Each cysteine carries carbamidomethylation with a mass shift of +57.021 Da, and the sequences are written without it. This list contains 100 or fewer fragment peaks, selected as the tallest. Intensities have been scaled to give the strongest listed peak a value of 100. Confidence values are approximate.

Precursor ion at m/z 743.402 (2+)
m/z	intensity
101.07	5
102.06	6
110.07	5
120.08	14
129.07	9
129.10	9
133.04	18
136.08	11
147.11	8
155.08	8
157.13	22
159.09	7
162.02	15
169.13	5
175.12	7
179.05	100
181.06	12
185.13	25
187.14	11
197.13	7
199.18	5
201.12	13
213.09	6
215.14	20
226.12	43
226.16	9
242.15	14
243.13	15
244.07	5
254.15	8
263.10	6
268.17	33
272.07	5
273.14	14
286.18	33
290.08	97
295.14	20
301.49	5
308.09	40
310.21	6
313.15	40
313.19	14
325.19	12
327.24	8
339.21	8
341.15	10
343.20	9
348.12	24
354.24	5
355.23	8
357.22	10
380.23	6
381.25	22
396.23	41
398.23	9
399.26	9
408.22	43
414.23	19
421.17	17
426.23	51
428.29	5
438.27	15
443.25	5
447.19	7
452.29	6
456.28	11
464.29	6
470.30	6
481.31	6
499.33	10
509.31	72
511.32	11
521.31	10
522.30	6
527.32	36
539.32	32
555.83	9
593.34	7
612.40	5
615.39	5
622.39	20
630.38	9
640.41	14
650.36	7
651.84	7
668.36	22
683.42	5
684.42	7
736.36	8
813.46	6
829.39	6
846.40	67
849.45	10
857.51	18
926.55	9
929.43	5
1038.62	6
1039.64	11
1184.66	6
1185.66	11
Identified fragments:
- y1, 179.05
- y2, 308.09
- y3, 421.17
- y7, 846.40
- b2, 185.13
- b3, 286.18
- b4, 399.26
- b5, 470.30
- b6, 527.32
- b7, 640.41
- y2-H2O, 290.08
- b3-H2O, 268.17
- b4-H2O, 381.25
- b5-H2O, 452.29
- b6-H2O, 509.31
- b7-H2O, 622.39
- a2, 157.13
- a7, 612.40
- int(IAG), 242.15
- int(PQS-H2O), 295.14
- int(PQS), 313.15
- int(IPQ), 339.21
- int(TIAG), 343.20
- int(IAGI), 355.23
- int(GIPQ), 396.23
- int(IPQS), 426.23
- int(SIIE), 443.25
- int(PQSII), 539.32
- int(PQSIIE), 668.36
- immonium Q, 101.07
- immonium E, 102.06
- immonium C(cam), 133.04
Top candidate: AITIAGIPQSIIEC
Probability: 0.99
PTMs: only the fixed ones
Elemental formula: C65H112N16O21S
Theoretical neutral mass: 1484.7909 Da
Intensity explained: 57%
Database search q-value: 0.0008
Neutral mass: 1484.789 Da
Residues whose order the peaks leave open: A1-I2, P8-I11

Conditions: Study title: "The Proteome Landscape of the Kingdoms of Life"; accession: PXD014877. Sample conditions: organism: Gallus gallus; fraction: high-pH fraction 7. The peptides come from proteins digested with trypsin. Fragmentation: HCD; instrument: Q Exactive.